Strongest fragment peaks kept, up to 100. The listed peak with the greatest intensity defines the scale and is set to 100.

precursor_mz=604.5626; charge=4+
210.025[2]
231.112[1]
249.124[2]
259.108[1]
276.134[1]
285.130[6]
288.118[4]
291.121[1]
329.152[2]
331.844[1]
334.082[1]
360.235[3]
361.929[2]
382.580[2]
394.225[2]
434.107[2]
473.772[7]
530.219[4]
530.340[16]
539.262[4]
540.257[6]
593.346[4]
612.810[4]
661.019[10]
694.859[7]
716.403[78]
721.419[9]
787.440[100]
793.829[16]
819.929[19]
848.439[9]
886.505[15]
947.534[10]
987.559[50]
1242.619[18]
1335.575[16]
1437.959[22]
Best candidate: SAEFGALTHIGQSETVAGEAVGKR 0.90
Modifications: none | Precursor error: +0.9 ppm | Matched intensity: 67% | Bond coverage: 10 of 23 | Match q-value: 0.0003 | Source protein: Sugar ABC transporter, substrate-binding protein (CMN_00748, A0AAI9EIB1) | Observed mass: 2414.221 Da | Stretches of unproven order: S1-E3, G5-T8, H9-I10, G11-E14, G18-E19, A20-V21, G22-R24
Annotation: 360.235 y3 +GKR | 530.340 y5 +AV | 716.403 y7 +GE | 787.440 y8 +A | 394.225 y8^2 | 886.505 y9 +V | 987.559 y10 +T | 694.859 y14^2 | 819.929 y16^2 +HI | 661.019 y20^3 | 288.118 b3 +SAE | 276.134 FGA internal

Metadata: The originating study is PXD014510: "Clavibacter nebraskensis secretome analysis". Sampled organism(s): Clavibacter nebraskensis NCPPB 2581. Experimental condition: material: bacterial secretome; strain: DOAB232 (weakly aggressive); medium: tomato xylem sap (non-host). Protease: trypsin. Analysis was carried out on Q Exactive.